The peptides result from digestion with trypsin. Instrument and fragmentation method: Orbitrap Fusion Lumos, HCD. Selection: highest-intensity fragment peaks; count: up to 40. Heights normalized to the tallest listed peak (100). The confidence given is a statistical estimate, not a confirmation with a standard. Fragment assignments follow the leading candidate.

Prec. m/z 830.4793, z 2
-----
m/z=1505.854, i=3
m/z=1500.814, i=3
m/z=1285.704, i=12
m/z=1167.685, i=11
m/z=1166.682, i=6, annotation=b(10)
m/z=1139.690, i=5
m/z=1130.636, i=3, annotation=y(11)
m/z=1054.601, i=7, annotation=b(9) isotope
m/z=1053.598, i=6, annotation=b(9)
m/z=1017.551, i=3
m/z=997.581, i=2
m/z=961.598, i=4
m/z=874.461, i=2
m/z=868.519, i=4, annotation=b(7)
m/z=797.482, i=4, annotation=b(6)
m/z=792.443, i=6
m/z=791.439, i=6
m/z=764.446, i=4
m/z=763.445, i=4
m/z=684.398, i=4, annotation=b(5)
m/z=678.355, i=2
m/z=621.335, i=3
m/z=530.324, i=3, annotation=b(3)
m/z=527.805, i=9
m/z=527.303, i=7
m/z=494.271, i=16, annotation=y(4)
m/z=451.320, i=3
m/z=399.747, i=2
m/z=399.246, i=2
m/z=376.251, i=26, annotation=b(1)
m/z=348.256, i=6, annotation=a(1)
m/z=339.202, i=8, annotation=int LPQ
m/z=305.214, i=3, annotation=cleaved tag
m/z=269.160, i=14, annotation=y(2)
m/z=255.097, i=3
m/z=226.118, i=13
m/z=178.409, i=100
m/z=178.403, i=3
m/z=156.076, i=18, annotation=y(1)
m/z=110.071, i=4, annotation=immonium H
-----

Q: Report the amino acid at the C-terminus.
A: The residue is histidine (H).

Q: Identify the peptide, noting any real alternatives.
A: [TMTpro]-APGPGLAQGLPQLH
ID confidence: 0.99

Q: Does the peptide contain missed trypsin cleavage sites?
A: Count: 0.